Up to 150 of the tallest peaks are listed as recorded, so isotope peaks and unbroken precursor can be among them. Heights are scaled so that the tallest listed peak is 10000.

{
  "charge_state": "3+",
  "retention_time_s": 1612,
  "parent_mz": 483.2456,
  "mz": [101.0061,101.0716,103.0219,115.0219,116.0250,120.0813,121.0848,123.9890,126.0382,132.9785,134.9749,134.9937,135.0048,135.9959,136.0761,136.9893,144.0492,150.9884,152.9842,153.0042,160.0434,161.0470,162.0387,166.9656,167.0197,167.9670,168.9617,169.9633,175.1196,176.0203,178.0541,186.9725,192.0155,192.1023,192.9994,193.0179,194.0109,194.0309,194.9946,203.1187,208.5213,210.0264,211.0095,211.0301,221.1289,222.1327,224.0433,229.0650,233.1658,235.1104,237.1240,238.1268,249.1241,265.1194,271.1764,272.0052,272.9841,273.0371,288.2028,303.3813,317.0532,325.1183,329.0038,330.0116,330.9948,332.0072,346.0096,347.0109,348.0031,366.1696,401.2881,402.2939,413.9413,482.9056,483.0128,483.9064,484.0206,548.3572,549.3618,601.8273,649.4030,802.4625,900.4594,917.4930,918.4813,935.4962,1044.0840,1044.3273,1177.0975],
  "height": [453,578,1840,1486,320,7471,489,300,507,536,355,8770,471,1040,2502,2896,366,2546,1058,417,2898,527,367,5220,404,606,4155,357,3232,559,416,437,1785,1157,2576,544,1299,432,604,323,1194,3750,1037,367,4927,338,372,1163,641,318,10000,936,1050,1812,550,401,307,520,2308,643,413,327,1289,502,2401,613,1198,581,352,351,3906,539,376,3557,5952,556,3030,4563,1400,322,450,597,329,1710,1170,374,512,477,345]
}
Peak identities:
120.0813: F immonium
121.0848: F immonium iso1
136.0761: Y immonium
175.1196: y1
237.1240: a2
238.1268: a2 iso1
265.1194: b2
271.1764: y2-NH3
288.2028: y2
366.1696: b3
401.2881: y3
402.2939: y3 iso1
548.3572: y4
549.3618: y4 iso1
649.4030: y5
802.4625: y7-H2O
917.4930: y8-H2O
935.4962: y8
Peptide call: TYTFDNGTFIIR (0.99)
Modified residues: none | Formula: C67H98N16O20 | Monoisotopic mass: 1446.7143 Da | Explained intensity: 32% | Bond coverage: 8 of 11 | Observed mass: 1446.715 Da | Order not shown by the fragments: T1-Y2, D5-G7

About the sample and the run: Protein digestion was performed with trypsin. Fragmentation was carried out by HCD, with Q Exactive HF as the instrument.